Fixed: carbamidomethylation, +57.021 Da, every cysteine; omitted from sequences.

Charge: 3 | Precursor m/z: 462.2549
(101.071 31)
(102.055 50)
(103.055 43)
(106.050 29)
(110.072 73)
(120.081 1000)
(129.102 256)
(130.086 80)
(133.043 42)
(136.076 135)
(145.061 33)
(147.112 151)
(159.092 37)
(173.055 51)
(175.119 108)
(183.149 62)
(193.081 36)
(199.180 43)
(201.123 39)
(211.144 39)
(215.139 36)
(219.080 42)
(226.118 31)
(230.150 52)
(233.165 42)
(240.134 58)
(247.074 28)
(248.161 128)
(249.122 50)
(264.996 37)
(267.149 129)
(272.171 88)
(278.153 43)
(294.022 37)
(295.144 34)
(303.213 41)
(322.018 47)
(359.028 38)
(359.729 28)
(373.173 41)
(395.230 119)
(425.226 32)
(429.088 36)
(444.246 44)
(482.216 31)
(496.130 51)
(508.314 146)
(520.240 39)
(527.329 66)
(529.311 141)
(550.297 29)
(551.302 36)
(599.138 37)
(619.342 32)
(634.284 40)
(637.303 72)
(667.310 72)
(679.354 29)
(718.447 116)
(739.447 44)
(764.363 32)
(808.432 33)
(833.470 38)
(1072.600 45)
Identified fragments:
147.112  y1
248.161  y2
395.230  y3
508.314  y4
718.447  y6
359.729  y6++
833.470  y7
619.342  y10++
295.144  b2
667.310  b5
764.363  b6
129.102  y1-H2O
130.086  y1-NH3
230.150  y2-H2O
1072.600  y9-H2O
267.149  a2
183.149  internal PL-CO
211.144  internal PL
249.122  internal FT
373.173  internal EKD
520.240  internal FEKD
102.055  E immonium
120.081  F immonium
Top hit: FFEKDPLLFTK, probability 0.99
Modified residues: none | Formula: C69H101N13O17 | Backbone bonds with an ion: 9 of 10 | Protein's organism: Nematostella vectensis | Precursor neutral mass: 1383.743 Da

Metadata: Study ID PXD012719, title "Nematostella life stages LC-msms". The sample was obtained from Nematostella vectensis. The proteins underwent trypsin digestion. Note that the instrument was Q Exactive. Fragment m/z values are singly charged equivalents where a charge could be assigned, and as recorded otherwise.